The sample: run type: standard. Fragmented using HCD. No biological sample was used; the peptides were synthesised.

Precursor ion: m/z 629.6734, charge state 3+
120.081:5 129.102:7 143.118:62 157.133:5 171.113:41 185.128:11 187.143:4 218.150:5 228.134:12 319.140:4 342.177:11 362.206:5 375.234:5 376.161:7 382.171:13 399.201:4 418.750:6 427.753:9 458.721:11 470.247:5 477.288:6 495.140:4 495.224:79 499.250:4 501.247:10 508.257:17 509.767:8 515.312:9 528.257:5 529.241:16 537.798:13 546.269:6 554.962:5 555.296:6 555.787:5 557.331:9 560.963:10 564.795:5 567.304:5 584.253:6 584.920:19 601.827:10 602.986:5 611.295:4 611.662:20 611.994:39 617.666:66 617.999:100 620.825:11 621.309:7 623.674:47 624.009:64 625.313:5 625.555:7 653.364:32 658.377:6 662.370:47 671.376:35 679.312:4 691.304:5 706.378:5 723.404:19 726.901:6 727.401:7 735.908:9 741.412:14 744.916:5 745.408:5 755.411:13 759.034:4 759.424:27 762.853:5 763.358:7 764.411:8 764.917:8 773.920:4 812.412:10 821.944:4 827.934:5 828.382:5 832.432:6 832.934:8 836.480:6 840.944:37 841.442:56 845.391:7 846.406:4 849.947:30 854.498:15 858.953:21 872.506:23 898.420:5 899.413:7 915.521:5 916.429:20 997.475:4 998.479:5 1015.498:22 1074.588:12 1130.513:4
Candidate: GIGNGFPMAAVITTPEIAK [confident]
Mods: none
Explained intensity: 46%
Stretches of unproven order: G1-I2, P7-A9, P15-I17, A18-K19
Annotation:
p-H2O+++ iso1: 624.009
a(2): 143.118
p-H2O+++: 623.674
y(13)-H2O++: 662.370
b(2): 171.113
y(13)++: 671.376
y(17)-H2O++: 849.947
y(7): 759.424
y(8): 872.506
b(11): 1015.498
y(17)++: 858.953
b(10): 916.429
b(6)-NH3: 529.241
y(8)-H2O: 854.498
y(7)-H2O: 741.412
b(5)-NH3: 382.171
b(3): 228.134
int IA: 185.128
b(4): 342.177
y(14)-H2O++: 735.908
y(8)-H2O++: 427.753
y(5): 557.331
y(15)-NH3++: 764.917
y(15)-H2O++: 764.411
b(9): 845.391
b(10)-NH3: 899.413
y(1)-H2O: 129.102
int GNGF: 376.161
y(6): 658.377
b(6): 546.269
y(9)-H2O++: 477.288
b(11)-NH3: 998.479
b(10)-H2O: 898.420
int IA-CO: 157.133
b(7)-H2O: 625.313
imm(F): 120.081
y(2): 218.150
y(14)++: 744.916
b(6)-H2O: 528.257
b(9)-NH3: 828.382
int NGF: 319.140
b(5): 399.201